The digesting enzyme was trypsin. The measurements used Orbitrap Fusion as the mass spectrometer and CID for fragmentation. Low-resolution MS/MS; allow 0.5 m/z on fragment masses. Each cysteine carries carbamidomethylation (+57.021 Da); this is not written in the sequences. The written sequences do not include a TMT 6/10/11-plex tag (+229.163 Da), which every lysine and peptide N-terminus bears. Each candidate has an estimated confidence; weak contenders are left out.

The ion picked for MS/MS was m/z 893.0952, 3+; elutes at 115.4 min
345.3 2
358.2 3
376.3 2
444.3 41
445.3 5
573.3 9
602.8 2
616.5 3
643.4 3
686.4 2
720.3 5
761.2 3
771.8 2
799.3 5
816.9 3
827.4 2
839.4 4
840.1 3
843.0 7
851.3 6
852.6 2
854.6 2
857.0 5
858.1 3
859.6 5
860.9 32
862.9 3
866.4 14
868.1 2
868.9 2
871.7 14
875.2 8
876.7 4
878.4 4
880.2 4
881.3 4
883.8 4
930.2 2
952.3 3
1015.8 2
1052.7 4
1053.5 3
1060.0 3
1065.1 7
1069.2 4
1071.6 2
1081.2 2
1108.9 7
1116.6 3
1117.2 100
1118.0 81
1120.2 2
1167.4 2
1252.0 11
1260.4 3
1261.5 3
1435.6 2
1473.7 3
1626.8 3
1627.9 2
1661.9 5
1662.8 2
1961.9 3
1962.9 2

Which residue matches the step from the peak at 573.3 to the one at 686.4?
The two peaks differ by 113.1; this matches leucine or isoleucine (L/I), residue mass 113.1.

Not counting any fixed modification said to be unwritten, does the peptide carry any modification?
No, there is none to report.

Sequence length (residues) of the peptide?
Residue count: 21.

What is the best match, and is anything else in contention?
DIDLICSNALEYNPDRDPGDR (confidence 99%)

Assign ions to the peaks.
444.3 (y4); 358.2 (y6++); 1167.4 (y20++); 345.3 (b1); 573.3 (b3); 686.4 (b4); 1473.7 (b11); 1060.0 (b16++); 1117.2 (b17++); 1252.0 (b20++); 445.3 (y4 M+1)

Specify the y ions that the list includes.
y4, y6 and y20.

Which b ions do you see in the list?
b1, b3, b4, b11, b16, b17 and b20.

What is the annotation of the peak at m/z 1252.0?
The ion b20++ gives the peak at m/z 1252.0; it corresponds to the first 20 residues (DIDLICSNALEYNPDRDPGD), charge 2+.